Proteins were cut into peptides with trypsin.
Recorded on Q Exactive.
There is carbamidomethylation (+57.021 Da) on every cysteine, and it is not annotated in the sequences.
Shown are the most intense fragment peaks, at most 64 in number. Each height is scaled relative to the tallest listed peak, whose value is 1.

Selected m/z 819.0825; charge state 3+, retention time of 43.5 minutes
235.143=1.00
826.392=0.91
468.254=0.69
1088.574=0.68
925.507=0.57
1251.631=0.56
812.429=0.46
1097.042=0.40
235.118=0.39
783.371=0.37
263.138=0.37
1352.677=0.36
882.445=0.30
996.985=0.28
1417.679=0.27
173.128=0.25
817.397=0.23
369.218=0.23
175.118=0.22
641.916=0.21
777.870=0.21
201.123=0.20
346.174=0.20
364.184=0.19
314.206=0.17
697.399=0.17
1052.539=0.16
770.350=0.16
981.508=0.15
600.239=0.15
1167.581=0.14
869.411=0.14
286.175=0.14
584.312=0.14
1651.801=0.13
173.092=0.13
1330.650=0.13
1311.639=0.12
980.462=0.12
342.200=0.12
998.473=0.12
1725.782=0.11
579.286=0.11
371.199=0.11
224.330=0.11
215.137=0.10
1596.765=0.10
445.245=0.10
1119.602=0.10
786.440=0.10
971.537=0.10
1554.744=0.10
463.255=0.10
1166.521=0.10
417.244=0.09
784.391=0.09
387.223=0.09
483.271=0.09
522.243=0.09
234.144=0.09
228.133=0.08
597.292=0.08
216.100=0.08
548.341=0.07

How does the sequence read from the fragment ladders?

For precursor m/z 819.0825 and charge 3+: neutral mass 2454.226 Da.

y series, C-terminal residue first, counted from water plus a proton (19.018):
y2 234.144: +215.126 = a gap that fits K + S (order open)
y3 371.199: +137.055 = H
y4 468.254: +97.055 = P
y5 597.292: +129.038 = E
y6 783.371: +186.079 = W
y7 882.445: +99.074 = V
y8 981.508: +99.063 = V
y9 1052.539: +71.031 = A
y10 1167.581: +115.042 = D
y11 1330.650: +163.069 = Y
y12 1417.679: +87.029 = S
y13 1554.744: +137.065 = H
y14 1651.801: +97.057 = P
The last y ion falls 803.43 short of MH+, which corresponds to a gap (residues unknown)

b series, read from the N-terminus, starting from a proton (1.007):
b2 263.138: +262.131 = a gap that fits V + Y (order open)
b3 364.184: +101.046 = T
b4 463.255: +99.071 = V

Across the two ladders, b 463.255 to the complement of y 1651.801: 341.18 = a gap (residues unknown)

These steps get as far as <gap 262.131>TV<gap 341.18>PHSYDAVVWEPH<gap 215.126>, leaving the gaps open.

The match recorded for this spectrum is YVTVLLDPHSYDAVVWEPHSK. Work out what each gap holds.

262.131 Da is YV, whose residues add up to 262.132.
341.18 Da is LLD, whose residues add up to 341.195.
215.126 Da is SK, whose residues add up to 215.127.
Whole peptide: calculated 2454.222 Da, measured 2454.226.

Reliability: 0.99
Peak assignments: 173.13 [int VT-CO] | 201.12 [int VT] | 234.14 [y2] | 235.12 [int PH] | 235.14 [a2] | 263.14 [b2] | 314.21 [int TVL] | 342.20 [int LLD] | 346.17 [b3-H2O] | 364.18 [b3] | 371.20 [y3] | 445.25 [b4-H2O] | 463.26 [b4] | 468.25 [y4] | 579.29 [y5-H2O] | 597.29 [y5] | 600.24 [int PHSYD] | 777.87 [y13²⁺] | 783.37 [y6] | 786.44 [b7-H2O] | 817.40 [y14-H2O²⁺] | 826.39 [y14²⁺] | 882.45 [y7] | 981.51 [y8] | 996.99 [y17²⁺] | 1052.54 [y9] | 1097.04 [y19²⁺] | 1167.58 [y10] | 1330.65 [y11] | 1417.68 [y12] | 1554.74 [y13] | 1651.80 [y14]